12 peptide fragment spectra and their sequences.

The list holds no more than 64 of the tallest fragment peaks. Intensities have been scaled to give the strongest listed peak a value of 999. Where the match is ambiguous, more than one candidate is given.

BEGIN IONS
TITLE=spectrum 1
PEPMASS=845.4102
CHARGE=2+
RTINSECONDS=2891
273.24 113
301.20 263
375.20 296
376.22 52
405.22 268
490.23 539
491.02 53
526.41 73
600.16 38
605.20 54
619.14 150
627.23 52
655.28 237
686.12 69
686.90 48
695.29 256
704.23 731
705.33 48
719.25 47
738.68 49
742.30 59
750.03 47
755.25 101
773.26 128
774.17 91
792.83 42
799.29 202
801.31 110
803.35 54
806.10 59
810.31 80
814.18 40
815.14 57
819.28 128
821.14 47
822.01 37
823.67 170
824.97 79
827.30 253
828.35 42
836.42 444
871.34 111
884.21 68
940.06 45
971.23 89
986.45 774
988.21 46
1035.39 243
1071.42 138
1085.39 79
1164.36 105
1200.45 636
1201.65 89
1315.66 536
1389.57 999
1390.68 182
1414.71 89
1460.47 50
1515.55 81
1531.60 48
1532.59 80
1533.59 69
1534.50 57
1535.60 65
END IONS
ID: (+229.16)-APQESEDVDDVTR (near certain)
Annotation: 375.20: y3, 490.23: y4, 605.20: y5, 704.23: y6, 819.28: y7, 1035.39: y9, 1164.36: y10, 1389.57: y12, 695.29: y12 2+, 301.20: b1, 526.41: b3, 655.28: b4, 742.30: b5, 871.34: b6, 986.45: b7, 1085.39: b8, 1200.45: b9, 1315.66: b10, 1414.71: b11, 1515.55: b12, 801.31: y7-H2O, 273.24: a1, 627.23: a4, 836.42: precursor-H2O 2+, 376.22: y3 M+1, 705.33: y6 M+1, 1201.65: b9 M+1, 1390.68: y12 M+1

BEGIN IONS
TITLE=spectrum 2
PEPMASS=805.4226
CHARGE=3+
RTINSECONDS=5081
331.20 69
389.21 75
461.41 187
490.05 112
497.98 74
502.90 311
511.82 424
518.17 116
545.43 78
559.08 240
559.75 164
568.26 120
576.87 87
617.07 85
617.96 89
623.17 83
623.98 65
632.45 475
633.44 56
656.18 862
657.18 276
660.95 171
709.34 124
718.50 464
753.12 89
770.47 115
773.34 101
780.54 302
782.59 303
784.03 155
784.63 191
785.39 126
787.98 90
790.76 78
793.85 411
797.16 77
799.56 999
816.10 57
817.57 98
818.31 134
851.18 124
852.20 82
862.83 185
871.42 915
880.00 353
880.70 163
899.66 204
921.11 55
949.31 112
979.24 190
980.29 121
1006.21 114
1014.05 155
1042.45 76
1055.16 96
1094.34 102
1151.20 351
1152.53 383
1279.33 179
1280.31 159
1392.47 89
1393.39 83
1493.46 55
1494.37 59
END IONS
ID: (+229.16)-TPLDQHTLQGDQAYVETIR (near certain)
Taxon: Mus musculus
Annotation: 389.21: y3, 518.17: y4, 617.07: y5, 780.54: y6, 851.18: y7, 979.24: y8, 490.05: y8 2+, 1094.34: y9, 1151.20: y10, 1279.33: y11, 1392.47: y12, 1493.46: y13, 816.10: y14 2+, 880.00: y15 2+, 1042.45: y18 2+, 331.20: b1, 656.18: b4, 921.11: b6, 461.41: b6 2+, 511.82: b7 2+, 568.26: b8 2+, 632.45: b9 2+, 660.95: b10 2+, 718.50: b11 2+, 782.59: b12 2+, 818.31: b13 2+, 899.66: b14 2+, 949.31: b15 2+, 623.17: b9-H2O 2+, 709.34: b11-H2O 2+, 773.34: b12-H2O 2+, 799.56: precursor-H2O 3+, 657.18: b4 M+1, 852.20: y7 M+1, 980.29: y8 M+1, 1280.31: y11 M+1, 1393.39: y12 M+1, 1494.37: y13 M+1

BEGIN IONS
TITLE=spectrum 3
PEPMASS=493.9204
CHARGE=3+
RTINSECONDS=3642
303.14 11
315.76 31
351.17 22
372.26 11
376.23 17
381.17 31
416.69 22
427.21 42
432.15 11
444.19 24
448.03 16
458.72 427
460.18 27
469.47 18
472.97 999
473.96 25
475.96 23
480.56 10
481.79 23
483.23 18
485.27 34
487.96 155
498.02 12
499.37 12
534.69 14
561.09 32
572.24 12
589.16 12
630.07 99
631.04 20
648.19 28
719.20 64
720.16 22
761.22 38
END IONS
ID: (+229.16)-LAFSAVC(+57.02)PDDR (very likely)
Taxon: Mus musculus
Annotation: 761.22: y6, 381.17: y6 2+, 416.69: y7 2+, 460.18: y8 2+, 561.09: b3, 648.19: b4, 719.20: b5, 630.07: b4-H2O, 351.17: b5-H2O 2+, 487.96: precursor-H2O 3+, 631.04: b4-H2O M+1, 720.16: b5 M+1

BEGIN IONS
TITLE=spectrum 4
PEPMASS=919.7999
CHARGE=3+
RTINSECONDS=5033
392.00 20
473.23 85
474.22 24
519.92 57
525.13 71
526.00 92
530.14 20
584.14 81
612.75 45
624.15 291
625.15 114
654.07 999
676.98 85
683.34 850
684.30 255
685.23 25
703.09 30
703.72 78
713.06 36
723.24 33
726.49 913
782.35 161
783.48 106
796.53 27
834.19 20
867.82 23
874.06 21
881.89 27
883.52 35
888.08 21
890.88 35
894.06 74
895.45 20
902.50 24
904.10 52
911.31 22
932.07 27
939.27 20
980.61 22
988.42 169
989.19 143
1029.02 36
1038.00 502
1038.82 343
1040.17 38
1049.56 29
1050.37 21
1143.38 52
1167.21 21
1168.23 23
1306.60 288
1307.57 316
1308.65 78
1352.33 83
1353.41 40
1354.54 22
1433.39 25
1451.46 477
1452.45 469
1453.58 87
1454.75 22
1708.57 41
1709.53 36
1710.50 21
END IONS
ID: (+229.16)-EC(+57.02)MC(+57.02)EVEGQVPC(+57.02)PGLVPLPK(+229.16) (near certain)
Taxon: Mus musculus
Annotation: 473.23: y2, 683.34: y4, 782.35: y5, 895.45: y6, 1049.56: y8, 525.13: y8 2+, 1306.60: y10, 654.07: y10 2+, 939.27: b5, 1167.21: b7, 584.14: b7 2+, 1352.33: b9, 1451.46: b10, 726.49: b10 2+, 1708.57: b12, 988.42: b15 2+, 1038.00: b16 2+, 1433.39: b10-H2O, 474.22: y2 M+1, 684.30: y4 M+1, 1050.37: y8 M+1, 1353.41: b9 M+1, 1452.45: b10 M+1, 1709.53: b12 M+1

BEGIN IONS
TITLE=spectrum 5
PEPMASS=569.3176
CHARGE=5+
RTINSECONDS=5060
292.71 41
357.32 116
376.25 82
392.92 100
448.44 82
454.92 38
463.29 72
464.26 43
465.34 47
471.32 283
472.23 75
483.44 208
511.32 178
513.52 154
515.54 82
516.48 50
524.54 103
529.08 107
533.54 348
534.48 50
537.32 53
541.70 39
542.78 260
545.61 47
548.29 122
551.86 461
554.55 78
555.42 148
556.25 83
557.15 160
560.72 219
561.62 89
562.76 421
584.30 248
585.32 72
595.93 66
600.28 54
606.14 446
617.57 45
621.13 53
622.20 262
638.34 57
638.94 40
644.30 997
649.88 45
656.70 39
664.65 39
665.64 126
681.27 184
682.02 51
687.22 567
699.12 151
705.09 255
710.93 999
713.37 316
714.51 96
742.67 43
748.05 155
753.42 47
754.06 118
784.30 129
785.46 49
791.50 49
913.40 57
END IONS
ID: (+229.16)-LQLEAENYDGHTPLHVAVIHK(+229.16) (near certain)
Taxon: Mus musculus
Annotation: 376.25: y1, 551.86: y13 3+, 606.14: y14 3+, 644.30: y15 3+, 687.22: y16 3+, 710.93: y17 3+, 471.32: b2, 584.30: b3, 713.37: b4, 784.30: b5, 913.40: b6, 513.52: y12 3+ or y2, 472.23: b2 M+1, 585.32: b3 M+1, 714.51: b4 M+1, 785.46: b5 M+1

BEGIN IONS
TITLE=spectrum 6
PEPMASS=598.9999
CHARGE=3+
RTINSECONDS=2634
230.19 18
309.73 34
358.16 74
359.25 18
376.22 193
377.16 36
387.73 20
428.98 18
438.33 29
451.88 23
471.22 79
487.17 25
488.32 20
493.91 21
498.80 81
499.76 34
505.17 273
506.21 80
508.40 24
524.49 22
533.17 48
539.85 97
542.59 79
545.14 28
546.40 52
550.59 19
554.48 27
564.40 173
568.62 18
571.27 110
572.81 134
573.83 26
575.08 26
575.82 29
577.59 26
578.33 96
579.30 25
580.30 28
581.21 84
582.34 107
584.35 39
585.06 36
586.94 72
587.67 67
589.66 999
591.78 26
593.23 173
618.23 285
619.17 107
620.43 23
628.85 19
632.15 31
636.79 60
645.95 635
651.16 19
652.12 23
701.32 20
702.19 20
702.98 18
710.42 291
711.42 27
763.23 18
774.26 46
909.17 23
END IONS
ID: (+229.16)-SDISSSSQGVIEK(+229.16) (near certain)
Taxon: Mus musculus
Annotation: 376.22: y1, 505.17: y2, 618.23: y3, 774.26: y5, 451.88: y6 2+, 582.34: y9 2+, 545.14: b3, 632.15: b4, 539.85: b9 2+, 589.66: b10 2+, 645.95: b11 2+, 710.42: b12 2+, 358.16: y1-H2O, 593.23: precursor-H2O 3+, 359.25: y1-H2O M+1, 377.16: y1 M+1, 506.21: y2 M+1, 619.17: y3 M+1

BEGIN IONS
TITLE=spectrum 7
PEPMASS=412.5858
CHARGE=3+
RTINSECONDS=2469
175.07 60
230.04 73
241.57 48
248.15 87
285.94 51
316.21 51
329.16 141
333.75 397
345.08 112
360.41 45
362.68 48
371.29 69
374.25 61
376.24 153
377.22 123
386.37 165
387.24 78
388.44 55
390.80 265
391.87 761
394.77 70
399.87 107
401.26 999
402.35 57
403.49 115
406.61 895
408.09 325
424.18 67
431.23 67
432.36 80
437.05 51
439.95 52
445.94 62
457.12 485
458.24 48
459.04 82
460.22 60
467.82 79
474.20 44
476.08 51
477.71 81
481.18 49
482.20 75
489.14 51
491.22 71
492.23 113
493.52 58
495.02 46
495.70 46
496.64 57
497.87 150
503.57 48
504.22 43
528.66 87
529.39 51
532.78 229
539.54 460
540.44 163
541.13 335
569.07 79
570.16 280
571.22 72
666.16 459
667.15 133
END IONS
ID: (+229.16)-NILPSHVAR (near certain)
Taxon: Mus musculus
Annotation: 345.08: y3, 482.20: y4, 241.57: y4 2+, 569.07: y5, 666.16: y6, 333.75: y6 2+, 457.12: b2, 570.16: b3, 406.61: precursor-H2O 3+, 458.24: b2 M+1, 571.22: b3 M+1, 667.15: y6 M+1

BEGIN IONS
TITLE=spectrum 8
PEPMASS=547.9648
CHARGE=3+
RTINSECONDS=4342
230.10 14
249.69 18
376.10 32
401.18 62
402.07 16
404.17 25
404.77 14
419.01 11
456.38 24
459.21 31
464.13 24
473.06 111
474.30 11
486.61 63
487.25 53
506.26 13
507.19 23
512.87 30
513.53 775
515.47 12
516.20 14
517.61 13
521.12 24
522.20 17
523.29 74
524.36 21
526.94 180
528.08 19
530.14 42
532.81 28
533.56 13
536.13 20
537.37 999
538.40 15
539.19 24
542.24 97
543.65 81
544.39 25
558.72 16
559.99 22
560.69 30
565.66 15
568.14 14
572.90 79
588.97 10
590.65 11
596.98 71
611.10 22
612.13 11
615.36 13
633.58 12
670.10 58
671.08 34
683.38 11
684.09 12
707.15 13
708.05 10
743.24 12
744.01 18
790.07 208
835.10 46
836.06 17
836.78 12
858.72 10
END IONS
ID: (+229.16)-ESFNQHFFK(+229.16) (very likely)
Taxon: Mus musculus
Annotation: 376.10: y1, 523.29: y2, 670.10: y3, 404.17: y4 2+, 835.10: b5, 486.61: b6 2+, 559.99: b7 2+, 524.36: y2 M+1, 836.06: b5 M+1

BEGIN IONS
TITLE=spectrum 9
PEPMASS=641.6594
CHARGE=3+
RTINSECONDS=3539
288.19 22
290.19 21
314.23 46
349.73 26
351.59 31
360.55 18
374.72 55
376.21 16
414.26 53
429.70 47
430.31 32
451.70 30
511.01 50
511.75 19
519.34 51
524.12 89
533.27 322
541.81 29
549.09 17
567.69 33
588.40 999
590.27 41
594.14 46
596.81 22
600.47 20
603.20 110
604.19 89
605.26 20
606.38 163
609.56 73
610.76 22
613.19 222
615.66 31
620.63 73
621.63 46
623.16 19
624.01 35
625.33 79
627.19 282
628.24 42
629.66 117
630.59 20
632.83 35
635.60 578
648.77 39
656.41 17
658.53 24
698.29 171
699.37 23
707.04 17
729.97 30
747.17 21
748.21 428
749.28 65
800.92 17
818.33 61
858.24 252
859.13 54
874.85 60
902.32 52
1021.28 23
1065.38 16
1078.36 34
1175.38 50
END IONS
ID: (+229.16)-TVC(+57.02)GTPGYC(+57.02)APEILR (near certain)
Taxon: Mus musculus
Annotation: 288.19: y2, 627.19: y5, 698.29: y6, 858.24: y7, 429.70: y7 2+, 1021.28: y8, 511.01: y8 2+, 1078.36: y9, 1175.38: y10, 588.40: y10 2+, 747.17: y13 2+, 590.27: b3, 748.21: b5, 902.32: b7, 451.70: b7 2+, 1065.38: b8, 533.27: b8 2+, 613.19: b9 2+, 648.77: b10 2+, 818.33: b13 2+, 874.85: b14 2+, 629.66: y11-H2O 2+, 524.12: b8-H2O 2+, 635.60: precursor-H2O 3+, 628.24: y5 M+1, 699.37: y6 M+1, 749.28: b5 M+1, 859.13: y7 M+1

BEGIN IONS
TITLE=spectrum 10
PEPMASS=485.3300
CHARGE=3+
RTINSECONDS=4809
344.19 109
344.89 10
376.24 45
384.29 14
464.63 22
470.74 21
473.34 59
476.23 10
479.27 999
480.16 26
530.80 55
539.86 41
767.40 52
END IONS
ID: (+229.16)-LLLPTPTIK(+229.16) (very likely)
Taxon: Mus musculus
Annotation: 376.24: y1, 344.19: y4 2+, 767.40: b5, 539.86: b8 2+, 530.80: b8-H2O 2+, 479.27: precursor-H2O 3+

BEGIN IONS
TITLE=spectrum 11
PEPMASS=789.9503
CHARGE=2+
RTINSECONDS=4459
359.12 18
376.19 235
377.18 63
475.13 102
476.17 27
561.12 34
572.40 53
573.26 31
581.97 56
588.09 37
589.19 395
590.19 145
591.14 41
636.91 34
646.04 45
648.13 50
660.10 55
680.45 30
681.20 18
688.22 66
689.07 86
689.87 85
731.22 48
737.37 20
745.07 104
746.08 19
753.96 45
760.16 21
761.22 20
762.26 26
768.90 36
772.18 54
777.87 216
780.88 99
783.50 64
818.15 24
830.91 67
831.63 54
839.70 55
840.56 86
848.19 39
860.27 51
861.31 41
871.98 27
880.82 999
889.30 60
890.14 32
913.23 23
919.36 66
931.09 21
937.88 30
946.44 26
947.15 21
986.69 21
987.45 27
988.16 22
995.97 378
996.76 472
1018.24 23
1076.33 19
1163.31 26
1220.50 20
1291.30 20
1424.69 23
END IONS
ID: (+229.16)-EAMVASLGNTK(+229.16) (very likely)
Taxon: Mus musculus
Annotation: 376.19: y1, 648.13: y4, 919.36: y7, 1220.50: y10, 561.12: b3, 660.10: b4, 731.22: b5, 818.15: b6, 913.23: b7-H2O, 780.88: precursor-H2O 2+, 377.18: y1 M+1

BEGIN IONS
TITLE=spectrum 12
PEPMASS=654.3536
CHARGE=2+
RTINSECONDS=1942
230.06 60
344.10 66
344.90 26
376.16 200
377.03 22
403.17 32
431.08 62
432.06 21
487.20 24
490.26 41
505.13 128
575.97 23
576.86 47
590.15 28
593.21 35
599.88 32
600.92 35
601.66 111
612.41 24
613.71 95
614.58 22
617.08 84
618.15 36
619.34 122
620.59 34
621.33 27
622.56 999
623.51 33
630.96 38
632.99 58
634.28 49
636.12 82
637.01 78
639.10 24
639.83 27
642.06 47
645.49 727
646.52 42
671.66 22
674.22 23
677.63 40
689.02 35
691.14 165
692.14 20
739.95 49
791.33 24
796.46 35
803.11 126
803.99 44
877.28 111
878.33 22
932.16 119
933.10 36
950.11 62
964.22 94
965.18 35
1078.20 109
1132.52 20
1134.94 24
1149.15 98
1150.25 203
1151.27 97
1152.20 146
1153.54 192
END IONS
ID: (+229.16)-NSWGEEK(+229.16) (near certain)
Taxon: Mus musculus
Annotation: 376.16: y1, 505.13: y2, 634.28: y3, 691.14: y4, 877.28: y5, 964.22: y6, 344.10: b1, 431.08: b2, 617.08: b3, 803.11: b5, 932.16: b6, 487.20: y2-H2O, 403.17: a2, 645.49: precursor-H2O 2+, 377.03: y1 M+1, 432.06: b2 M+1, 618.15: b3 M+1, 692.14: y4 M+1, 803.99: b5 M+1, 878.33: y5 M+1, 933.10: b6 M+1, 965.18: y6 M+1

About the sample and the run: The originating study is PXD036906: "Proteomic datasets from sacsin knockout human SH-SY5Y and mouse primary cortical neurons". The biological material was derived from Mus musculus. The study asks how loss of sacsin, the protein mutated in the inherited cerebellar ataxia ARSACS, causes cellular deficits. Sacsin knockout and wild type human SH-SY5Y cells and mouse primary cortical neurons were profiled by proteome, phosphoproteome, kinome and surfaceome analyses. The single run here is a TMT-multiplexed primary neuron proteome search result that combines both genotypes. Digestion: trypsin. How were the ions fragmented? By CID. MS2 resolution: low (0.5 m/z tolerance).